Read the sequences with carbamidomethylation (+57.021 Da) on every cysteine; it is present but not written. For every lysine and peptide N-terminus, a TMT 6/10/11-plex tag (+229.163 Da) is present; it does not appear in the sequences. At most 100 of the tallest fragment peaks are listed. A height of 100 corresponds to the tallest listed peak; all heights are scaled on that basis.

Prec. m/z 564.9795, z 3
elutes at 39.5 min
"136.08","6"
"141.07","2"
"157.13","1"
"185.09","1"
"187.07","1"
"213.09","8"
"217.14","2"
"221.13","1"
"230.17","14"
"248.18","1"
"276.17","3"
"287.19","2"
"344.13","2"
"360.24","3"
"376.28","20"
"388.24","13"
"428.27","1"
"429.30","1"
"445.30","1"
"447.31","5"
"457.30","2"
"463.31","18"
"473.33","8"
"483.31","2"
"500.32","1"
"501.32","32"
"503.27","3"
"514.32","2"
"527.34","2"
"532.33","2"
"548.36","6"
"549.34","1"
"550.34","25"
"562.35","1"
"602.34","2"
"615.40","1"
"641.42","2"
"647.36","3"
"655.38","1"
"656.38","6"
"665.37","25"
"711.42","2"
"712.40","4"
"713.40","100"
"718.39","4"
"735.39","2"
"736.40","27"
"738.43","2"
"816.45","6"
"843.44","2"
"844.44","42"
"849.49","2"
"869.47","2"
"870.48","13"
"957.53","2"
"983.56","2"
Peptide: GTIPDMIADSSK (almost certain, 99%)
PTMs: only the fixed ones
Formula: C67[13C]8H127N15[15N]2O24S
Theoretical neutral mass: 1691.9170 Da
Intensity explained: 81%
Bonds covered: 10 of 11
From protein: NEDD8-activating enzyme E1 regulatory subunit (Nae1, A1L122)
Location: 327-338
Protein's organism: Rattus norvegicus
Residues whose order the peaks leave open: P4-D5
Peaks accounted for:
mz,ion
185.09,internal PD-CO
187.07,internal AD
213.09,internal PD
230.17,cleaved tag
287.19,b1
344.13,internal PDM
360.24,a2
376.28,y1
388.24,b2
445.30,y2-H2O
463.31,y2
473.33,a3
483.31,b3-H2O
501.32,b3
532.33,y3-H2O
550.34,y3
647.36,y4-H2O
665.37,y4
713.40,b5
718.39,y5-H2O
736.40,y5
816.45,a6
844.44,b6
849.49,y6
957.53,b7

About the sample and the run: Species sampled: Rattus norvegicus. Experimental condition: material: whole brain. Protease for the digest: trypsin. Instrument and fragmentation method: Orbitrap Fusion, HCD.